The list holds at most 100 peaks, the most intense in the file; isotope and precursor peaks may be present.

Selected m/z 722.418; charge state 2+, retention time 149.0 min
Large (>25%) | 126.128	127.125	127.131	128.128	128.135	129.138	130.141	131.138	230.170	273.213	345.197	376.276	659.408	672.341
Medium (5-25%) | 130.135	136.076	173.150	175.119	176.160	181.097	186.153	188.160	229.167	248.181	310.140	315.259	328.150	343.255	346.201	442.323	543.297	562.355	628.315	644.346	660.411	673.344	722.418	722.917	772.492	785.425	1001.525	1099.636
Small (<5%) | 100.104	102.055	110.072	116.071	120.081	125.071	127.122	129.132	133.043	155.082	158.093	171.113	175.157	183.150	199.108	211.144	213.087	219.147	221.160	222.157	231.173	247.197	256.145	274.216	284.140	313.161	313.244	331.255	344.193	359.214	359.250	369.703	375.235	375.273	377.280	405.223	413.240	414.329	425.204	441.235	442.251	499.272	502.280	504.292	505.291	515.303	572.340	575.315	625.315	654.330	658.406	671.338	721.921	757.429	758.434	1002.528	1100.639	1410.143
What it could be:
  (+229.16)-DPTEIPWK(+229.16) 99%
Mods: a TMT 6/10/11-plex tag on the N-terminus and a TMT 6/10/11-plex tag on K8
Elemental formula: C62[13C]8H108N12[15N]2O18
Monoisotopic mass: 1442.8175 Da
Backbone bonds with an ion: 7 of 7
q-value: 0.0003
Source protein: Glyceraldehyde 3-phosphate dehydrogenase NAD(P) binding domain-containing protein (EMIHUDRAFT_421124, R1F431)
Protein's organism: Emiliania huxleyi
Peak annotations: 376.276 -> y1, 562.355 -> y2, 659.408 -> y3, 772.492 -> y4, 1099.636 -> y7, 345.197 -> b1, 442.251 -> b2, 543.297 -> b3, 672.341 -> b4, 785.425 -> b5, 359.250 -> y1-NH3, 654.330 -> b4-H2O, 515.303 -> a3, 644.346 -> a4, 757.429 -> a5, 722.418 -> precursor²⁺, 171.113 -> int PT-CO, 181.097 -> int PT-H2O, 183.150 -> int IP-CO, 199.108 -> int PT, 211.144 -> int IP, 256.145 -> int PW-CO, 284.140 -> int PW, 310.140 -> int PTE-H2O, 328.150 -> int PTE, 441.235 -> int PTEI, 102.055 -> immonium E, 230.170 -> tag ion, 126.128 -> reporter ion, 127.122 -> reporter ion, 127.125 -> reporter ion, 127.131 -> reporter ion, 128.128 -> reporter ion, 128.135 -> reporter ion, 129.132 -> reporter ion, 129.138 -> reporter ion, 130.135 -> reporter ion, 130.141 -> reporter ion, 131.138 -> reporter ion, 231.173 -> tag ion isotope, 346.201 -> b1 isotope, 377.280 -> y1 isotope, 660.411 -> y3 isotope, 673.344 -> b4 isotope, 722.917 -> precursor²⁺ isotope, 758.434 -> a5 isotope, 1100.639 -> y7 isotope

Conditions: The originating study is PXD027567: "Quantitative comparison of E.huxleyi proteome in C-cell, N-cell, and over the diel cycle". Species sampled: Emiliania huxleyi. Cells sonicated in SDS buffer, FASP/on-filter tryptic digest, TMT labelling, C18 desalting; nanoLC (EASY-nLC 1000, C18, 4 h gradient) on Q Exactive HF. The digest was prepared with trypsin. These are HCD spectra acquired on Q Exactive HF.